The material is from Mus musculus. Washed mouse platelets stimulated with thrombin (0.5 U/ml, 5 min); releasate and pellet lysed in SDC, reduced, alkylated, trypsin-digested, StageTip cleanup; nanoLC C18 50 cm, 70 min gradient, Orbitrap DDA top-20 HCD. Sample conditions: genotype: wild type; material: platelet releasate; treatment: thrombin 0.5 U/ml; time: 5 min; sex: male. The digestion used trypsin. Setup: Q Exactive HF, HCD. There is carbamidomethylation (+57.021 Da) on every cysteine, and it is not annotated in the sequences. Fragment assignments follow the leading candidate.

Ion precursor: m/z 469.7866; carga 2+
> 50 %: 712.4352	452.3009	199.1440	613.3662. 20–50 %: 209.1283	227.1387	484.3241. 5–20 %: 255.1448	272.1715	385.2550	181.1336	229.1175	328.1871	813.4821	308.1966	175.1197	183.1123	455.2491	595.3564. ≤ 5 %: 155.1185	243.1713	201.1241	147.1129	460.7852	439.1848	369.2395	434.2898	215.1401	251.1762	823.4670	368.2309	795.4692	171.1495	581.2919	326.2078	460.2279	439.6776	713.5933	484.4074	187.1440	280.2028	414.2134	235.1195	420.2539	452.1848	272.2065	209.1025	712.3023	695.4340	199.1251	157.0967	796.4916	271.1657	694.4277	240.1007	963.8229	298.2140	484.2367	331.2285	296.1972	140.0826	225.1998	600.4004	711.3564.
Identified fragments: y1 175.12; y2 272.17; y3 385.26; y4 484.32; y5 613.37; y6 712.44; y7 813.48; b2 227.14; b3 326.21; b4 455.25; y2-NH3 255.14; y3-NH3 368.23; y5-H2O 595.36; y6-H2O 694.43; y7-H2O 795.47; b2-H2O 209.13; b3-H2O 308.20; a2 199.14; a3 298.21; parent-H2O++ 460.79; TV-H2O internal 183.11; TV internal 201.12; VE internal 229.12; VEV internal 328.19
ID: (+26)-VTVEVIPR
ID confidence: 85%
Modified residues: an acetaldehyde adduct on the N-terminus; Error: -1.1 ppm; Share of listed intensity explained: 74%; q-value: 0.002; Measured neutral mass: 937.559 Da; Order not shown by the fragments: none